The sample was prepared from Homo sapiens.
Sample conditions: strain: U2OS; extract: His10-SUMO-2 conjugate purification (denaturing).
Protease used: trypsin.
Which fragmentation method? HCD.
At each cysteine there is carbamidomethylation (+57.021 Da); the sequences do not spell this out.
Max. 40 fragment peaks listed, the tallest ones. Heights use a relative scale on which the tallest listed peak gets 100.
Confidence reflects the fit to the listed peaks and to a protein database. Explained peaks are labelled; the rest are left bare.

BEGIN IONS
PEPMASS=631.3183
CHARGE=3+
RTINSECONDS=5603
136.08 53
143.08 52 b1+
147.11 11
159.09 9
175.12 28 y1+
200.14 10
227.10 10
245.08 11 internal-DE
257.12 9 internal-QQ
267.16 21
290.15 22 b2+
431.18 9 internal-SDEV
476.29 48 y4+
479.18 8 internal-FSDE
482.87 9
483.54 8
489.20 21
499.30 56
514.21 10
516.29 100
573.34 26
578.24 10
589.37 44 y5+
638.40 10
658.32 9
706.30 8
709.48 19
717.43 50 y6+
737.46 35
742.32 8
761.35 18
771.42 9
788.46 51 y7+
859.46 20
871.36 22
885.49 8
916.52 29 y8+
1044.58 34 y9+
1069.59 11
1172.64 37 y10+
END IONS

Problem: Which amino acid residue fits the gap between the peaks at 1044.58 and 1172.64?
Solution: Peak-to-peak difference 128.06; matches glutamine (Q), residue mass 128.06.

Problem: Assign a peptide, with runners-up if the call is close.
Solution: [+43.0058]-VFSDEVQQQAQLSTIR
Probability correct: 0.90